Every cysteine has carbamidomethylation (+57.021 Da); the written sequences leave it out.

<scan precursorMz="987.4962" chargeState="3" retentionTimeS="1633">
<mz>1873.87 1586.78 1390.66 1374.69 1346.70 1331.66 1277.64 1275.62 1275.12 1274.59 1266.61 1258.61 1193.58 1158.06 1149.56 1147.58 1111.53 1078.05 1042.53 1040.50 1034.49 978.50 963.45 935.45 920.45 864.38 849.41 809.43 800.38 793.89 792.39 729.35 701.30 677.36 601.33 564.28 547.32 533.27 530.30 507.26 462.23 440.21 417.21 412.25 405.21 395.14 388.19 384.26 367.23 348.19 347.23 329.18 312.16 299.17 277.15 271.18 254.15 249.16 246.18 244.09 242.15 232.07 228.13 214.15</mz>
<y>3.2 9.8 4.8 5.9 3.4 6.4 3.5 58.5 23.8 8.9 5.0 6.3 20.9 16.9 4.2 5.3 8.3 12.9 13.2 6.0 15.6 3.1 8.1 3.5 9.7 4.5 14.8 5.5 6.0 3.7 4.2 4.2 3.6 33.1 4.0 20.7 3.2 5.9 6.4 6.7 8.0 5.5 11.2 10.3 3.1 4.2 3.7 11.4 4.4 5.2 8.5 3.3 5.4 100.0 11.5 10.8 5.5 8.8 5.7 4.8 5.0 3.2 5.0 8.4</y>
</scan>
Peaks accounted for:
246.18 y2
347.23 y3
507.26 y4
564.28 y5
677.36 y6
792.39 y7
849.41 y8
920.45 y9
1034.49 y10
1147.58 y11
1390.66 y13
1586.78 y15
793.89 y15++
978.50 y18++
1042.53 y20++
1078.05 y21++
1158.06 y22++
1193.58 y23++
1275.12 y24++
1331.66 y25++
299.17 b3
412.25 b4
1275.62 b12
1374.69 b13
388.19 y7-NH3++
1149.56 y22-NH3++
1266.61 y24-NH3++
271.18 a3
384.26 a4
1346.70 a13
214.15 internal-QI-CO
228.13 internal-LN
232.07 internal-AC
242.15 internal-QI
244.09 internal-DQ
249.16 internal-IY-CO
277.15 internal-IY
312.16 internal-PVD
348.19 internal-IYA
395.14 internal-YAC
405.21 internal-QIY
440.21 internal-PVDQ
462.23 internal-GQIY
Rank 1: IGQIYACAGANRVPVDQLNAGDIGCTVK
Match probability: 0.99
Theoretical neutral mass: 2959.4644 Da
Cleavages seen: 20 of 27

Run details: Enzyme used for proteolysis: trypsin. The spectra come from Q Exactive, and fragmentation was by HCD.